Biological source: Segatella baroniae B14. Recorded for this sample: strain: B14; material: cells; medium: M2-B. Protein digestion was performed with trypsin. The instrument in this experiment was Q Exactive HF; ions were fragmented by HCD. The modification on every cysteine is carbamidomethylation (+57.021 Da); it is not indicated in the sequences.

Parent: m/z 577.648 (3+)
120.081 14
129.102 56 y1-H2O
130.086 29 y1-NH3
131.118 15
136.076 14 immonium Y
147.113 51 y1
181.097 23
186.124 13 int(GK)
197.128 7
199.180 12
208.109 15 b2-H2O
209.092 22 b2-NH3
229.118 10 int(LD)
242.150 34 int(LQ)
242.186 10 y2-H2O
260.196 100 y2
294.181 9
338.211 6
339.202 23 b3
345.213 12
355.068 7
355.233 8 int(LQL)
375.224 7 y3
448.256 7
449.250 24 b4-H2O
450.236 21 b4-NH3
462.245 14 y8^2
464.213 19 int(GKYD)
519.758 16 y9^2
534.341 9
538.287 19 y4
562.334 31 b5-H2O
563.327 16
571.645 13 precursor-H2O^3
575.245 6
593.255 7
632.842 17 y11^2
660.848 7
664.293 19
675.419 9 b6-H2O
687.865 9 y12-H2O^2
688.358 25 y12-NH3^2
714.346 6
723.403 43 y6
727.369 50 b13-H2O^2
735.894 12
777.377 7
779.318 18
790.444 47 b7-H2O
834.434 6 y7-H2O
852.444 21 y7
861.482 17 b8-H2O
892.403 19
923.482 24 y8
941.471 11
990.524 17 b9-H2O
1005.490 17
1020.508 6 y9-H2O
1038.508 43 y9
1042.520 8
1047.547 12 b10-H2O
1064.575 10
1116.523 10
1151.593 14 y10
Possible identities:
#1 QPLQLLDAEGKYDIK 0.99
Modified residues: none | Monoisotopic mass: 1729.9251 Da | Protein: Small ribosomal subunit protein uS9 (rpsI, D8DTE5) | Location: 48-62 | Measured neutral mass: 1729.922 Da